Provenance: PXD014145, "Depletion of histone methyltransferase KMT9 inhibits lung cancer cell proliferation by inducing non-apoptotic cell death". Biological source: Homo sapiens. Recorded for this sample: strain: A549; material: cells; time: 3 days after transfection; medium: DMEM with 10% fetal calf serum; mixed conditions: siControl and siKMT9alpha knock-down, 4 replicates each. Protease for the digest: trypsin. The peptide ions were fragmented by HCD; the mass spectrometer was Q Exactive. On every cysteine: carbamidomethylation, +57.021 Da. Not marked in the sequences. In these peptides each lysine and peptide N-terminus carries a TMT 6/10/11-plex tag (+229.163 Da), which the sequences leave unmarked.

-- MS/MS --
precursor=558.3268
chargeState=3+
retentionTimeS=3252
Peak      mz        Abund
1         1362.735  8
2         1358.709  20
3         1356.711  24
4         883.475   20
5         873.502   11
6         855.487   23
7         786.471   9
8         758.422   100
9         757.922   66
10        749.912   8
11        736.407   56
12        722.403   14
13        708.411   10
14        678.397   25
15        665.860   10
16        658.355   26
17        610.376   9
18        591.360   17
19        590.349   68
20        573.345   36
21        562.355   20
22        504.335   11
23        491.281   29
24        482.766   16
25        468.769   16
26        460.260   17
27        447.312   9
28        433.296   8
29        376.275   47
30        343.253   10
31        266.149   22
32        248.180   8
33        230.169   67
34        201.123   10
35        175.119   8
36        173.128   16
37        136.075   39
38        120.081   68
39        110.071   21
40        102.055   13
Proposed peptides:
1. LGQALTEVYAK, carrying a sodium ion in place of a proton (+21.982 Da) at an undetermined site: possible, 40%
Fragment assignments: imm. Y at 136.075; intact tag at 230.169; b1 at 343.253; y1 at 376.275; y2 at 447.312; y3 at 610.376; y10++ at 665.860